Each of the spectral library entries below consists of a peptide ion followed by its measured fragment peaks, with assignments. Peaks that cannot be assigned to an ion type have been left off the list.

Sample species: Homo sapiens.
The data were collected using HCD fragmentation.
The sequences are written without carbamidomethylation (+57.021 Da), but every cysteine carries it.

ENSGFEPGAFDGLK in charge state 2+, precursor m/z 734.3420
120.08 25 imm F
129.10 8 y(1)-H2O
216.10 8 a(2)
226.08 19 b(2)-H2O
226.12 7 int PGA
244.09 11 b(2)
277.12 9 int FE
313.11 7 b(3)-H2O
317.22 20 y(3)
355.16 10 int EPGA
370.14 22 b(4)-H2O
371.12 6 b(4)-NH3
402.72 6 y(8)++
432.25 11 y(4)
488.21 21 int PGAFD
579.31 17 y(5)
707.37 15 y(7)
786.41 8 y(8)-H2O
804.42 100 y(8)
915.46 17 y(9)-H2O
933.47 15 y(9)
1080.54 7 y(10)
1137.56 7 y(11)
1224.59 10 y(12)
Confidence: secure

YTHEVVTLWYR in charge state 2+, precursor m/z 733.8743
110.07 72 imm H
136.08 15 imm Y
175.12 17 y(1)
237.12 10 a(2)
239.11 26 int TH
249.10 10 int HE-H2O
267.11 42 int HE
338.18 8 y(2)
368.16 11 int THE
384.17 20 b(3)-H2O
402.18 30 b(3)
524.26 12 y(3)
531.22 27 b(4)
601.82 100 y(9)++
630.29 15 b(5)
637.35 12 y(4)
652.34 18 y(10)++
738.39 41 y(5)
837.46 60 y(6)
936.53 93 y(7)
1065.57 92 y(8)
1202.63 17 y(9)
Confidence: secure

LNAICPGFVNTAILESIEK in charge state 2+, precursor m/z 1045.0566
228.13 39 b(2)
299.17 86 b(3)
345.16 7 int AIC
384.26 15 a(4)
412.26 15 b(4)
459.20 26 int NAIC
476.27 6 y(4)
572.29 8 b(5)
718.40 14 y(6)
759.41 24 y(14)++
839.43 21 y(15)++
1003.56 6 y(9)
1117.61 18 y(10)
1216.68 18 y(11)
1420.77 11 y(13)
1517.82 100 y(14)
1660.84 8 y(15)-NH3
1677.85 40 y(15)
Confidence: secure